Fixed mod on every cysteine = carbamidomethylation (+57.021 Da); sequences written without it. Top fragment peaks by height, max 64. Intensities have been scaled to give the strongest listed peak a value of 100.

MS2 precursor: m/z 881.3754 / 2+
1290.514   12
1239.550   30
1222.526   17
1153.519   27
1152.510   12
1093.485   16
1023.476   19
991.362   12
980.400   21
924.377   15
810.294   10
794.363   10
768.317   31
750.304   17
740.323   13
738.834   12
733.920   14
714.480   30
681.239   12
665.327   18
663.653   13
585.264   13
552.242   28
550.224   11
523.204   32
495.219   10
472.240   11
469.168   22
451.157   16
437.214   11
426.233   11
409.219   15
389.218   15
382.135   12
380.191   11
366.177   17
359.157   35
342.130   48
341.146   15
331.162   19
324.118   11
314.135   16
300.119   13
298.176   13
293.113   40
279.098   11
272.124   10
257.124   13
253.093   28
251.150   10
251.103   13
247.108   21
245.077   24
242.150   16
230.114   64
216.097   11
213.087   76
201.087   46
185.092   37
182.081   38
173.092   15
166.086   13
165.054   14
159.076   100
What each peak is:
182.081,y1 +Y
523.204,y4 +PDE
991.362,y8
1290.514,y11 +GEL
159.076,b2 +SA
230.114,b3 +A
359.157,b4 +E
472.240,b5 +L
1023.476,b10
1152.510,b11 +E
1239.550,b12 +S
293.113,y2-H2O
341.146,b4-H2O
331.162,a4
272.124,int AAE
300.119,int SPD
314.135,int ESP
324.118,int PDE-H2O
342.130,int PDE
366.177,int LHD
380.191,int ELH
382.135,int HDE
437.214,int GELH
469.168,int HDES
495.219,int ELHD
Top hit: SAAELGELHDESPDEY [99%]
Modifications: none | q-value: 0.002 | Protein match: Probable replication factor A 73 kDa subunit (rpa-1, Q19537) | Protein positions: 579-594 | Species: Caenorhabditis elegans | Precursor neutral mass: 1760.736 Da | Residues the ladder does not order: S1-A2, G6-L8, H9-D10, P13-E15

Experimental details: The material is from Caenorhabditis elegans. Conditions of this sample: strain: syp-4::ha(ie29); gfp::cosa-1(meIs8); genotype: HA-tagged SYP-4, GFP-tagged COSA-1; material: meiotic nuclei from germline; time: young adult (48 hours after L1); medium: peptone-enriched nematode growth medium with E. coli OP50; treatment: bait: anti-HA antibody (SYP-4::HA); extract: anti-HA immunoprecipitation, in-gel digestion. The protein sample was treated with chymotrypsin for digestion.